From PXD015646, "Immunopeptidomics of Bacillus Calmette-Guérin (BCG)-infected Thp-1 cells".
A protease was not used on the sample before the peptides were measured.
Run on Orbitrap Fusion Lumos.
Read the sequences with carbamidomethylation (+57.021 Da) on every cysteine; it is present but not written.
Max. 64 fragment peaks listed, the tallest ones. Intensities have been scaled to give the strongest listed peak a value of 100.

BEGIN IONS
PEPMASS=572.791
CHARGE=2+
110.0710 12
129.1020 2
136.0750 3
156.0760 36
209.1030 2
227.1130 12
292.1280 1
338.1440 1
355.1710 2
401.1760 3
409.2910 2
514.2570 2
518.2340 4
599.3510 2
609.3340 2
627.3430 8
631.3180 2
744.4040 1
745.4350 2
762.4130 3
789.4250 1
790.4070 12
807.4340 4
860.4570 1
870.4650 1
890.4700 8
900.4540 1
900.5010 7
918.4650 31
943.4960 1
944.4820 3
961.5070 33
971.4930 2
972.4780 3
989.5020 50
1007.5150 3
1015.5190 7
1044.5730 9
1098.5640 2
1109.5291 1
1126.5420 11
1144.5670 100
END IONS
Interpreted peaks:
m/z 110.0710: immonium H
m/z 136.0750: immonium Y
m/z 156.0760: y1
m/z 209.1030: y2-H2O
m/z 227.1130: y2
m/z 292.1280: int(YQ)
m/z 338.1440: y3-NH3
m/z 355.1710: y3
m/z 401.1760: b3
m/z 514.2570: b4
m/z 518.2340: y4
m/z 599.3510: a5
m/z 609.3340: b5-H2O
m/z 627.3430: b5
m/z 631.3180: y5
m/z 744.4040: y6
m/z 762.4130: a6
m/z 790.4070: b6
m/z 890.4700: a7
m/z 900.4540: b7-H2O
m/z 900.5010: y7
m/z 918.4650: b7
m/z 961.5070: a8
m/z 971.4930: b8-H2O
m/z 972.4780: b8-NH3
m/z 989.5020: b8
m/z 1015.5190: y8
m/z 1144.5670: p
ID: EDRIIYQAH
Estimated confidence: near certain
Calculated mass: 1143.5673 Da
Intensity explained: 89%
Bonds covered: 8 of 8
Residues whose order the peaks leave open: none